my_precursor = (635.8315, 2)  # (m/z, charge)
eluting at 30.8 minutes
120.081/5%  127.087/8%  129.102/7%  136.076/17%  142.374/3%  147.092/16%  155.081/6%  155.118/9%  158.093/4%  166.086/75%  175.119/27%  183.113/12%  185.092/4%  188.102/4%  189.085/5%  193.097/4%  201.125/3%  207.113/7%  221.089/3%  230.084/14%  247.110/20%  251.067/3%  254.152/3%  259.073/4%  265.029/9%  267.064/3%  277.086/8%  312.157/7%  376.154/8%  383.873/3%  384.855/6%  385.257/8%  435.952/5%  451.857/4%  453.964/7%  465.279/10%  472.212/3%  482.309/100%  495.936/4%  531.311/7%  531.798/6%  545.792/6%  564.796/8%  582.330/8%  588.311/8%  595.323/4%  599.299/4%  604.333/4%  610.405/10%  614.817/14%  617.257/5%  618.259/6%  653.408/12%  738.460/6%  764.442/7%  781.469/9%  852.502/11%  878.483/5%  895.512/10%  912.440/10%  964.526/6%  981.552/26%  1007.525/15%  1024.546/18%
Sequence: VM[Oxidation]ENQK[Carbamyl]PPIR, probable
Modified residues: oxidation on M2 and carbamylation on K6 | Explained intensity: 41% | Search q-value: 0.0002 | Order not shown by the fragments: V1-M2, P8-I9
Fragment annotation:
158.09  y(1)-NH3
175.12  y(1)
183.11  b(2)-CH4SO
247.11  b(2)
312.16  b(3)-CH4SO
376.15  b(3)
385.26  y(3)
465.28  y(4)-NH3
482.31  y(4)
618.26  b(5)
653.41  y(5)
764.44  y(6)-NH3
781.47  y(6)
878.48  y(7)-NH3
895.51  y(7)
1007.53  y(8)-NH3
1024.55  y(8)

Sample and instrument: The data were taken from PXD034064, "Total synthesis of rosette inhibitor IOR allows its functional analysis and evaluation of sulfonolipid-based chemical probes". The sample was digested using trypsin.